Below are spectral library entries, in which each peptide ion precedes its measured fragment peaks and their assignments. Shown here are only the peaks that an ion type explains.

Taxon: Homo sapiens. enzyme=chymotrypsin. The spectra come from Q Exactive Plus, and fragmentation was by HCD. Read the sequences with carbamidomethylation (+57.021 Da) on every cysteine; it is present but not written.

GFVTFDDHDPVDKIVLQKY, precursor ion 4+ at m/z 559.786
(101.071, 5) imm Q
(110.071, 21) imm H
(120.081, 100) imm F
(136.075, 12) imm Y
(177.102, 100) a2
(182.081, 12) y1
(205.097, 42) b2
(310.176, 18) y2
(312.156, 7) internal DPV
(421.207, 6) y3-NH3
(438.232, 5) y3
(483.144, 5) internal DDHD
(551.318, 8) y4
(601.859, 9) y10++
(611.311, 6) y15+++
(644.994, 8) y16+++
(645.326, 11) y16+++ iso1
(650.383, 12) y5
(842.923, 6) y14++
(916.454, 5) y15++
ID confidence: 99%

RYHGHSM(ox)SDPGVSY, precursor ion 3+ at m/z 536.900
(110.071, 11) imm H
(136.075, 38) imm Y
(155.081, 13) internal PG
(182.081, 91) y1
(187.108, 3) internal VS
(235.075, 2) internal SM(ox)
(251.102, 9) y2-H2O
(254.149, 5) internal PGV
(269.113, 76) y2
(320.170, 4) b2
(341.181, 7) internal PGVS
(369.676, 3) b6++
(434.186, 3) b7-H2O++
(443.192, 7) b7++
(457.229, 9) b3
(486.708, 4) b8++
(504.247, 2) y5-H2O
(514.250, 3) b4
(530.895, 2) precursor-H2O+++
(535.217, 18) b9-H2O++
(544.221, 100) b9++
(592.747, 7) b10++
(612.254, 8) b11-H2O++
(621.259, 85) b11++
(623.317, 2) a5
(651.311, 14) b5
(670.793, 10) b12++
(705.300, 5) b13-H2O++
(714.310, 3) b13++
(738.345, 3) b6
(885.367, 3) b7
(1023.440, 12) b9-CH4SO
(1069.418, 2) b9-H2O
(1087.437, 21) b9
ID confidence: 99%

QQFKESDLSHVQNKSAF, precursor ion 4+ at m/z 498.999
(101.071, 14) a1
(102.055, 15) imm E
(110.072, 54) imm H
(120.081, 100) imm F
(131.081, 11) internal SA-CO
(159.076, 12) internal SA
(166.086, 54) y1
(201.123, 8) internal LS
(225.098, 12) internal SH
(237.122, 14) y2
(239.114, 21) b2-H2O
(240.097, 28) b2-NH3
(243.145, 8) internal NK
(276.170, 15) internal FK
(322.162, 11) b5-H2O++
(386.181, 12) b3-H2O
(452.257, 6) y4
(465.740, 14) y8++
(494.497, 16) precursor-H2O++++
(494.746, 22) precursor-NH3++++
(509.258, 21) y9++
(530.601, 9) y14+++
(565.802, 15) y10++
(566.296, 19) y5
(591.780, 16) b10-H2O++
(623.317, 11) y11++
(644.305, 8) b5-NH3
(666.831, 11) y12++
(676.341, 8) y6-H2O
(677.329, 15) y6-NH3
(694.352, 15) y6
(722.341, 7) y13-H2O++
(731.348, 11) y13++
(793.419, 11) y7
(846.365, 7) b7-NH3
ID confidence: 99%